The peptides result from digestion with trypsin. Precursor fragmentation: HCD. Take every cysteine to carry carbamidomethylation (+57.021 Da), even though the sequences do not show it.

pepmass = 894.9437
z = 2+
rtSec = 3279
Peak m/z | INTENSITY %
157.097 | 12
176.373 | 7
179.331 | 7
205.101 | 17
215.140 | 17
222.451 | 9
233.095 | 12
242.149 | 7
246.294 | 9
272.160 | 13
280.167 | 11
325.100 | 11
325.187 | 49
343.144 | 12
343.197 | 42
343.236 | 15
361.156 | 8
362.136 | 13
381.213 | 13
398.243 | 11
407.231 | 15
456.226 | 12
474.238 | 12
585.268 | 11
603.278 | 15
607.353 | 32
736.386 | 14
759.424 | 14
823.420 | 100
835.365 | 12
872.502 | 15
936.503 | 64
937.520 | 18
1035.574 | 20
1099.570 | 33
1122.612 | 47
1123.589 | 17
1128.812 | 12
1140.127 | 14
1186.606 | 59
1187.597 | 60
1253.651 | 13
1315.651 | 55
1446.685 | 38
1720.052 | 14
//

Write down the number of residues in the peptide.
16 residues long.

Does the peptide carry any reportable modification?
Yes; oxidation on M14.

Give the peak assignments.
205.101: internal TM-CO, 215.140: internal IT, 233.095: internal TM, 242.149: b3, 272.160: internal GIT, 325.187: b4-H2O, 343.197: b4, 343.236: y3-CH4SO, 362.136: internal TME, 407.231: y3, 456.226: b5-H2O, 474.238: b5, 585.268: b6-H2O, 603.278: b6, 607.353: y5, 736.386: y6, 759.424: y7-CH4SO, 823.420: y7, 835.365: b8-H2O, 936.503: y8, 1035.574: y9-CH4SO, 1099.570: y9, 1186.606: y10, 1315.651: y11, 1446.685: y12

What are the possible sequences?
1. AGITMESYLSESLM(+15.99)LK (0.99)